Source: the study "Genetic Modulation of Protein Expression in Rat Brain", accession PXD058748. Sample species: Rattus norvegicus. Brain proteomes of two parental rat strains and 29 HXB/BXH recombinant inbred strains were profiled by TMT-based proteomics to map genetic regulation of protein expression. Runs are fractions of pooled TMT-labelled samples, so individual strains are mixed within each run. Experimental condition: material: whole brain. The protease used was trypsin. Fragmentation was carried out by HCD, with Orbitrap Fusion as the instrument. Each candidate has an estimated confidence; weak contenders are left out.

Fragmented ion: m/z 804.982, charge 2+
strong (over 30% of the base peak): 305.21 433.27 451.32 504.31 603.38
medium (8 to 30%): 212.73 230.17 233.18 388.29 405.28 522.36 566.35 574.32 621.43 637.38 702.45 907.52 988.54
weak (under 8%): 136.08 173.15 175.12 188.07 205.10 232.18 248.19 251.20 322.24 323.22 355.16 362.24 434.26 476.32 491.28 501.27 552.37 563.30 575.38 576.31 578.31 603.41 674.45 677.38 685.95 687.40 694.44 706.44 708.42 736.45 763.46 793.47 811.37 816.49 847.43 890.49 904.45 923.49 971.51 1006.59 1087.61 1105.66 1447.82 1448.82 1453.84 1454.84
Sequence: [TMTpro]-QAVVNGDVAK[TMTpro]
Reliability: 99%
Not ruled out: none close
PTMs: a TMTpro tag on the N-terminus and a TMTpro tag on K10
Share of listed intensity explained: 60%
Backbone bonds with an ion: 9 of 9
Organism: Rattus norvegicus
Peak labels: 451.32 (y1 +K[TMTpro]); 522.36 (y2 +A); 621.43 (y3 +V); 736.45 (y4 +D); 793.47 (y5 +G); 907.52 (y6 +N); 1006.59 (y7 +V); 1105.66 (y8 +V); 433.27 (b1 +[TMTpro]-Q); 504.31 (b2 +A); 603.38 (b3 +V); 702.45 (b4 +V); 816.49 (b5 +N); 988.54 (b7 +GD); 1087.61 (b8 +V); 890.49 (y6-NH3); 971.51 (b7-NH3); 405.28 (a1); 476.32 (a2); 575.38 (a3); 674.45 (a4); 305.21 (cleaved tag)